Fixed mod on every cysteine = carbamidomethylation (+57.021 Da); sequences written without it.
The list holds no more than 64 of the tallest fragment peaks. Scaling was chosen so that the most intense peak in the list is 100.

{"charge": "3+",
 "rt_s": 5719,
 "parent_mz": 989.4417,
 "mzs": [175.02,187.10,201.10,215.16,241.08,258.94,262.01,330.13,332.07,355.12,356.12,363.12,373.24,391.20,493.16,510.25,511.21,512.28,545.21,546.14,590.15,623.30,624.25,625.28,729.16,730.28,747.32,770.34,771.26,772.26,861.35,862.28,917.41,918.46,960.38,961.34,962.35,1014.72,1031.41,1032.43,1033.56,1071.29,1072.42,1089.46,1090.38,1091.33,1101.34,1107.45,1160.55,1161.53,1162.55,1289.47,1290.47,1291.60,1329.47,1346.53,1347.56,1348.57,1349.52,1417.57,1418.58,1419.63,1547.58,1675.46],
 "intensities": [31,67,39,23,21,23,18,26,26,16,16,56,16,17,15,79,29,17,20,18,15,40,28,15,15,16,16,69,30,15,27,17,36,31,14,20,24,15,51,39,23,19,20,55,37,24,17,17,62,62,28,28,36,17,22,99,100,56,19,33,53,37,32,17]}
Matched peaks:
1346.53 y_11
510.25 y_4
770.34 y_6
187.10 a_2
1160.55 y_9
363.12 y_3
1089.46 b_11
1031.41 y_8
623.30 y_5
1032.43 y_8 isotope
1090.38 b_11 isotope
917.41 y_7
1417.57 y_12
175.02 y_1
771.26 y_6 isotope
511.21 y_4 isotope
1289.47 y_10
861.35 b_9
215.16 b_2
1329.47 y_11-NH3
545.21 b_11^2+
1072.42 b_11-NH3
862.28 b_9 isotope
373.24 b_4
730.28 b_8-NH3
355.12 b_4-H2O
747.32 b_8
493.16 y_4-NH3
960.38 b_10
Proposed sequence: TIGTMDGANVEMAEEAGEENFFIFGMR
Confidence in the match: firm
PTMs: none
Calculated monoisotopic mass: 2965.2932 Da
Matched intensity: 53%
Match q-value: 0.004
Measured neutral mass: 2965.303 Da
Stretches of unproven order: T1-I2, G3-T4, M5-A8, M12-E15, G25-M26

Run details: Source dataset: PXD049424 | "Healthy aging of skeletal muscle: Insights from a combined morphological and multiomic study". Organism: Homo sapiens. Conditions of this sample: material: skeletal muscle biopsy; clinical group: healthy (no neuromuscular disorder); extract: whole tissue protein lysate, tryptic digest. Proteolysis was carried out with trypsin. Peptides were fragmented with HCD and the spectra were recorded on Orbitrap Fusion Lumos. Expect fragment mass errors of up to 0.5 m/z.